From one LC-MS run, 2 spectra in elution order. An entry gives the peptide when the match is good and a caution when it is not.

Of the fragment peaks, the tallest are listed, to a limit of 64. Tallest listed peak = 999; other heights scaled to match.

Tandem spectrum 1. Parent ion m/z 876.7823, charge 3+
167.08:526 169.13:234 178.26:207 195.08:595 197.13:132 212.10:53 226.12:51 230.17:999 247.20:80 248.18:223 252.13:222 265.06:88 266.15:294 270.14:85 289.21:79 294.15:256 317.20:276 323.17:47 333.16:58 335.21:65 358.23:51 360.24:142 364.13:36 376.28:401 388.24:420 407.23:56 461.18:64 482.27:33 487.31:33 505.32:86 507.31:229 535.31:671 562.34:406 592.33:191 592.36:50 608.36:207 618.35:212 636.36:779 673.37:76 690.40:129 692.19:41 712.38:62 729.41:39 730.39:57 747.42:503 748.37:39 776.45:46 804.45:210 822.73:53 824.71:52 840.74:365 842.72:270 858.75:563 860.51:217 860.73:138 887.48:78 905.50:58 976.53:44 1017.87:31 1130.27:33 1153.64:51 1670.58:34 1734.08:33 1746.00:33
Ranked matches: {"(tmt)-SAFTPATATGSS(ph)PSPVLGQGEK(tmt)": "35%", "(tmt)-SAFTPATATGSSPS(ph)PVLGQGEK(tmt)": "35%", "(tmt)-SAFTPATAT(ph)GSSPSPVLGQGEK(tmt)": "20%", "(tmt)-SAFTPATATGS(ph)SPSPVLGQGEK(tmt)": "10%"}
Organism: Homo sapiens
Peak annotations (top candidate): int PV-CO = 169.13 | int PV = 197.13 | whole tag = 230.17 | int TPA-H2O = 252.13 | int S(ph)P = 265.06 | int TPA = 270.14 | a1 = 289.21 | b1 = 317.20 | a2 = 360.24 | y1 = 376.28 | b2 = 388.24 | y2-H2O = 487.31 | y2 = 505.32 | a3 = 507.31 | b3 = 535.31 | y3 = 562.34 | a4 = 608.36 | b4-H2O = 618.35 | b4 = 636.36 | y4-NH3 = 673.37 | y4 = 690.40 | y5-H2O = 729.41 | y5-NH3 = 730.39 | y5 = 747.42 | a6 = 776.45 | b6 = 804.45 | y6 = 860.51 | b7-H2O = 887.48 | b7 = 905.50 | b8 = 976.53

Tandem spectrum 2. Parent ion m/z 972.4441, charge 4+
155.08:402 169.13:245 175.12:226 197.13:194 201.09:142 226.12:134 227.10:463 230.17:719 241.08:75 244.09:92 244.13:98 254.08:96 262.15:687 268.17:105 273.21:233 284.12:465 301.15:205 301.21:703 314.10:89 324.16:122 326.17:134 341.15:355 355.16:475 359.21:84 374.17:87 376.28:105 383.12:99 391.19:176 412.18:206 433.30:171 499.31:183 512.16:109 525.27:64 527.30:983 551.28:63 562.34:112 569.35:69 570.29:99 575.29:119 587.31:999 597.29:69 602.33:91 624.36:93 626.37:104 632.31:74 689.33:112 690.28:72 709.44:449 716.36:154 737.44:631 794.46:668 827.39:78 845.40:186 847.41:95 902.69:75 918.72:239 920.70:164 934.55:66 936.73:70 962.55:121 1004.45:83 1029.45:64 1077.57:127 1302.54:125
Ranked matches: {"(tmt)-APEPLGPADQSELGPEQLEAEVGESS(ph)DEEPVESR": "75%", "(tmt)-APEPLGPADQSELGPEQLEAEVGES(ph)SDEEPVESR": "10%", "something else": "15%"}
Organism: Homo sapiens
Peak annotations (top candidate): int GP = 155.08 | int PV-CO = 169.13 | y1 = 175.12 | int PV = 197.13 | int EA = 201.09 | int GPA = 226.12 | int PE = 227.10 | whole tag = 230.17 | int DQ = 244.09 | y2 = 262.15 | int PLG = 268.17 | a1 = 273.21 | int PAD = 284.12 | b1 = 301.21 | int PEP = 324.16 | int EPV = 326.17 | int GPAD = 341.15 | int PEQ = 355.16 | y3-NH3 = 374.17 | y3 = 391.19 | int PADQ = 412.18 | a3 = 499.31 | b3 = 527.30 | int PLGPAD = 551.28 | y5-NH3 = 570.29 | y5 = 587.31 | int PEQLE = 597.29 | b4 = 624.36 | a5 = 709.44 | y6 = 716.36 | b5 = 737.44 | b6 = 794.46 | y7-H2O = 827.39 | y7 = 845.40 | a8 = 934.55 | b8 = 962.55 | y9-H3PO4 = 1029.45 | b9 = 1077.57 | y12-H3PO4 = 1302.54

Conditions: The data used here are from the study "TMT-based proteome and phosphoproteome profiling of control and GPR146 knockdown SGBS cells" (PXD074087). The sample was prepared from Homo sapiens. Sample conditions: strain: SGBS; material: preadipocyte cells; extract: TiO2-enriched phosphopeptides; multiplexed conditions: control and GPR146 knockdown, 3 replicates each. The enzyme used for digestion was trypsin. Instrument used: Orbitrap Fusion Lumos. Fragmentation used: HCD.